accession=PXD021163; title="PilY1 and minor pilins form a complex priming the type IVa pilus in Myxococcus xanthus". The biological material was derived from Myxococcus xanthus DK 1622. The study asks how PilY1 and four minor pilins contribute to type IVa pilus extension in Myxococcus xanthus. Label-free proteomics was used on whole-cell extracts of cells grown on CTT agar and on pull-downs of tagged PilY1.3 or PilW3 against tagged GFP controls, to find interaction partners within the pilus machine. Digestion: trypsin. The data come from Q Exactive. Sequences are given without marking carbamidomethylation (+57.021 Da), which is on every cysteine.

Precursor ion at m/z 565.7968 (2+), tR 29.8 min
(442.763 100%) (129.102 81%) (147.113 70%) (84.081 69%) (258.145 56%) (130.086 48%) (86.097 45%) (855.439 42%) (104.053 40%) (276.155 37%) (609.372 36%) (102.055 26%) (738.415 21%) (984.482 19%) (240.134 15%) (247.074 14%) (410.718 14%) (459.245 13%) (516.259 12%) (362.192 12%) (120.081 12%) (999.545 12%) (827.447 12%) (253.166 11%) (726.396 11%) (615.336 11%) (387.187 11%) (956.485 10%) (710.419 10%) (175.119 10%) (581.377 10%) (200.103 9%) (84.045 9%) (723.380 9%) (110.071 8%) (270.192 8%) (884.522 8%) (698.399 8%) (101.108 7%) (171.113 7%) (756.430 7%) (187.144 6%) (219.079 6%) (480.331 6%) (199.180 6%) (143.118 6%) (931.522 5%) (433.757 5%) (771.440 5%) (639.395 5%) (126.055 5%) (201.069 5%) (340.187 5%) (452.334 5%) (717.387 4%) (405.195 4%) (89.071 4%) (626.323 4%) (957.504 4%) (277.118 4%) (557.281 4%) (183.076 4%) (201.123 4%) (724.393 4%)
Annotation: 147.11 [y1]; 276.16 [y2]; 405.20 [y3]; 615.34 [y5]; 771.44 [y6]; 884.52 [y7]; 442.76 [y7^2+]; 999.55 [y8]; 247.07 [b2]; 516.26 [b4]; 726.40 [b6]; 855.44 [b7]; 984.48 [b8]; 129.10 [y1-H2O]; 130.09 [y1-NH3]; 258.15 [y2-H2O]; 387.19 [y3-H2O]; 433.76 [y7-H2O^2+]; 219.08 [a2]; 698.40 [a6]; 827.45 [a7]; 956.49 [a8]; 557.28 [precursor-NH3^2+]; 270.19 [internal IR]; 340.19 [internal PIE]; 480.33 [internal IRPI]; 84.05 [Imm-E-H2O]; 84.08 [Imm-K-NH3]; 86.10 [Imm-L/I]; 101.11 [Imm-K]; 102.06 [Imm-E]; 104.05 [Imm-M]
Possible peptides: {"MDIRPIEEK": "very strong, 99%"}
Theoretical neutral mass: 1129.5801 Da | Precursor error: -1.0 ppm | Intensity explained: 74% | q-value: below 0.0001